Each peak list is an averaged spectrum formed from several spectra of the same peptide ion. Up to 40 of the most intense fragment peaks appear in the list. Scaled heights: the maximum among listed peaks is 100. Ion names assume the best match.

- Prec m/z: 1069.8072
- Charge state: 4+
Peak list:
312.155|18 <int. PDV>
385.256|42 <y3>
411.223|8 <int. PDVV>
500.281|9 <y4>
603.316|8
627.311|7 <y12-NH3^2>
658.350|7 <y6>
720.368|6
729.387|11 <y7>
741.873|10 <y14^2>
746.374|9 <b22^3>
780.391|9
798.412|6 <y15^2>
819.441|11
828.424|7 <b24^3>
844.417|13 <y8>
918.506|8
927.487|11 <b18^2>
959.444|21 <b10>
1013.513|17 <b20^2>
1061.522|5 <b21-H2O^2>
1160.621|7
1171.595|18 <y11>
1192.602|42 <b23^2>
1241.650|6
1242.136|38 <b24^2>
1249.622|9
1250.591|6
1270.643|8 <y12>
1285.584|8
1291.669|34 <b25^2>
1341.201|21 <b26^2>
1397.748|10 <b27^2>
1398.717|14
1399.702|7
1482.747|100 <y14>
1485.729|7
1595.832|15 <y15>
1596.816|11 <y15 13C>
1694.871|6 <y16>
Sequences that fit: {"Q(pyro)GEPLGLGHSILC(cam)ARPAIGDNPFVVVLPDVVIDN(deam)ASADPLR": "probable"}
Formula: C190H303N51O59S | Share of listed intensity explained: 83% | Bond coverage: 16 of 40 | Order taken from the database: Q1-S10, I11-I18, G19-D20, N21-P22, P28-D29, V31-D33, S36-A37, P39-R41

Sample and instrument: Sampled organism(s): Escherichia coli. Method used for fragmentation: HCD.